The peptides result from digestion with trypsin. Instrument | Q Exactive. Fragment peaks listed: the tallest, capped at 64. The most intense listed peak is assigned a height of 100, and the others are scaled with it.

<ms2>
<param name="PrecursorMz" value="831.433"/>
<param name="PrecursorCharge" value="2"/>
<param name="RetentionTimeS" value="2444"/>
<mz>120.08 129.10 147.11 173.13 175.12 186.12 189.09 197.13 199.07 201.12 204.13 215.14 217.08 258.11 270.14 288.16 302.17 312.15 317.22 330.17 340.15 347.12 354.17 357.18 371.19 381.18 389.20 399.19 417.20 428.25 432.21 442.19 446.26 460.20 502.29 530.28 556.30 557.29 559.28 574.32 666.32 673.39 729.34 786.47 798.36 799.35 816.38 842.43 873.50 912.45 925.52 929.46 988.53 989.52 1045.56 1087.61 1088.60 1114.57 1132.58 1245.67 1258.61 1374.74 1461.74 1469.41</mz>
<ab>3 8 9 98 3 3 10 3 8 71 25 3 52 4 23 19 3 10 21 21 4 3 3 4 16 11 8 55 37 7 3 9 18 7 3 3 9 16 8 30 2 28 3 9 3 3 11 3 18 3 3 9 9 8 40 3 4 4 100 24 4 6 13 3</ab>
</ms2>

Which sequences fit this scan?
SISEISGDSLVQELGK
Estimated probability: 0.99

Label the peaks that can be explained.
m/z 1132.58: y11
m/z 173.13: a2
m/z 201.12: b2
m/z 399.19: b4-H2O
m/z 217.08: SE internal
m/z 1045.56: y10
m/z 417.20: b4
m/z 574.32: y5
m/z 673.39: y6
m/z 204.13: y2
m/z 1245.67: y12
m/z 270.14: b3-H2O
m/z 317.22: y3
m/z 330.17: ISE internal
m/z 288.16: b3
m/z 446.26: y4
m/z 873.50: y8
m/z 557.29: y5-NH3
m/z 371.19: QEL internal
m/z 1461.74: y14
m/z 312.15: ISE-H2O internal
m/z 189.09: SE-CO internal
m/z 556.30: y5-H2O
m/z 786.47: y7
m/z 147.11: y1
m/z 988.53: y9
m/z 199.07: SE-H2O internal
m/z 389.20: a4
m/z 129.10: y1-H2O
m/z 428.25: y4-H2O
m/z 258.11: QE internal
m/z 357.18: VQE internal
m/z 1114.57: y11-H2O
m/z 502.29: a5
m/z 530.28: b5
m/z 347.12: SGDS internal
m/z 186.12: y2-H2O

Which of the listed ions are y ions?
y1, y2, y3, y4, y5, y6, y7, y8, y9, y10, y11, y12 and y14.

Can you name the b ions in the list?
b2, b3, b4 and b5.

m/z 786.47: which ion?
The ion observed at m/z 786.47 is y7. It represents the last 7 residues (LVQELGK), charge 1+.